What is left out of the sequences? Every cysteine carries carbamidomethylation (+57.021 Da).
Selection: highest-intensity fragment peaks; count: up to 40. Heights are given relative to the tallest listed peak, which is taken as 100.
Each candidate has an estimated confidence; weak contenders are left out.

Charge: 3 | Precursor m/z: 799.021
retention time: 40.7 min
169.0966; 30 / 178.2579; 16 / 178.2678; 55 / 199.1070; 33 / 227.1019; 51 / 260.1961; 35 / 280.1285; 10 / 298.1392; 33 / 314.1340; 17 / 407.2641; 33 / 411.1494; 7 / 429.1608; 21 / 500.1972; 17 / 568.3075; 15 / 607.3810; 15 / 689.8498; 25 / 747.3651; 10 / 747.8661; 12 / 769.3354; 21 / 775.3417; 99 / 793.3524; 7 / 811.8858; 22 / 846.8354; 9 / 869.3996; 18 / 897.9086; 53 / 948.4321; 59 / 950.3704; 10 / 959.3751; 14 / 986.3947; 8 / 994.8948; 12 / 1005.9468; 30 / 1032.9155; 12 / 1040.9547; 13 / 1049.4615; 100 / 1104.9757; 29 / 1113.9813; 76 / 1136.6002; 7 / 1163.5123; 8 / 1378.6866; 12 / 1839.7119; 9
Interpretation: APESDTGDEDQDQERDTVFLK - 0.99
Modifications: none
Calculated mass: 2394.0459 Da
Cleavages seen: 14 of 20
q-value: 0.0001
Residues the ladder does not order: Q11-D12, Q13-D16, T17-V18, L20-K21
Peak labels: 169.10 (b2); 199.11 (internal PE-CO); 227.10 (internal PE); 260.20 (y2); 280.13 (b3-H2O); 298.14 (b3); 314.13 (internal PES); 407.26 (y3); 429.16 (internal PESD); 500.20 (b5); 568.31 (y9++); 607.38 (y5); 689.85 (y11++); 747.37 (y12++); 747.87 (y12++ iso1); 775.34 (y20+++); 793.35 (p-NH3+++); 811.89 (y13++); 869.40 (y14++); 897.91 (y15++); 948.43 (y16++); 986.39 (b18-NH3++); 994.89 (b18++); 1005.95 (y17++); 1040.95 (y18-NH3++); 1049.46 (y18++); 1104.98 (y19-H2O++); 1113.98 (y19++); 1378.69 (y11)

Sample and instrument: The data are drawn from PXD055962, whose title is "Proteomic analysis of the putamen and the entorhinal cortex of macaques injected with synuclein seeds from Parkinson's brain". Sample conditions: organism: Papio (baboon). Protease: trypsin. Acquired on Orbitrap Fusion Lumos with HCD.